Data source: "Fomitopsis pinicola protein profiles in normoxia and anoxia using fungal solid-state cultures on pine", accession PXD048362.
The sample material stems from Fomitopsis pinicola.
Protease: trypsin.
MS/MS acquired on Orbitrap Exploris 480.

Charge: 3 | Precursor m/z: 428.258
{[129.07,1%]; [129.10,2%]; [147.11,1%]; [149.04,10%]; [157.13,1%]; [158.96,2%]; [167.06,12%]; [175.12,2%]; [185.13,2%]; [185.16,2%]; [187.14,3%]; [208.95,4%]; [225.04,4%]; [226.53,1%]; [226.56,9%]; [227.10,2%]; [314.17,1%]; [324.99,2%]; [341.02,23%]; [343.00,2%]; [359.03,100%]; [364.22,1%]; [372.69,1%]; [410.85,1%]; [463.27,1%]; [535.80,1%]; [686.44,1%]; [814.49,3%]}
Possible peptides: {"IVGAQGAGVNKLR": "90%"}
Modifications: none
Calculated monoisotopic mass: 1281.7517 Da
Intensity explained: 5%
Bond coverage: 4 of 12
Residues whose order the peaks leave open: I1-V2, G3-Q5, G6-A7, G8-L12
Identified fragments:
175.12,y1+
185.16,a2+
463.27,y9-NH3++
535.80,y11++
686.44,y6+
814.49,y8+